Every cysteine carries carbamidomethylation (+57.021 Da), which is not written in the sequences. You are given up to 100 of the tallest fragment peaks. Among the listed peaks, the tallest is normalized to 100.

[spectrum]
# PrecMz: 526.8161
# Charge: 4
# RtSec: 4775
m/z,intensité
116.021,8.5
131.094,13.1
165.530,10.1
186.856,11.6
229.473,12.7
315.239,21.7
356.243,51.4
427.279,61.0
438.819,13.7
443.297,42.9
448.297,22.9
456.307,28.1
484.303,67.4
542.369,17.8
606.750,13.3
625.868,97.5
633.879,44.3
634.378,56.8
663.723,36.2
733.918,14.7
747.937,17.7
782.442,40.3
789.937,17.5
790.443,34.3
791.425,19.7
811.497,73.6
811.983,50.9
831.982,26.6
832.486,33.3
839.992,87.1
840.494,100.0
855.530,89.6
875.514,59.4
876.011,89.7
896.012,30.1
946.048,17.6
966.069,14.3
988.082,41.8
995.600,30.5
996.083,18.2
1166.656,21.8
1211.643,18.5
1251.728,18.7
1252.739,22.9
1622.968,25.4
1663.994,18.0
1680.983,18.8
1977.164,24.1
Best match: VVVQVLAEEPEAVLKGAKPK
Estimated probability: 99%
Next best: none close
Share of listed intensity explained: 63% | Backbone bonds with an ion: 10 of 19 | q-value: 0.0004 | Protein: Fatty acid synthase (FASN, P49327) | Protein positions: 1852-1871 | Protein's organism: Homo sapiens | Neutral mass: 2103.235 Da | Order not shown by the fragments: L6-E8, E9-E11, A12-K15, K18-P19
Marked peaks: c16++ isotope = 840.494; z12++ = 625.868; c17++ isotope = 876.011; c8 = 855.530; c16++ = 839.992; z5 = 484.303; z4 = 427.279; c17++ = 875.514; z3 = 356.243; c4 = 443.297; c19++ = 988.082; z15++ = 782.442; z19+++ = 663.723; z16++ isotope = 832.486; z17++ = 896.012; z16++ = 831.982; z12+H isotope = 1252.739; z9++ = 448.297; c3 = 315.239; z12+H = 1251.728; c5 = 542.369; z1 = 131.094

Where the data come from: The sample was sourced from Homo sapiens. Sample conditions: strain: HEK293T; material: Myc-BRD4 immunoprecipitate gel band; genotype: overexpression of Myc-BRD4. The enzyme used for digestion was trypsin. Which instrument and fragmentation? Orbitrap Fusion Lumos and ETD.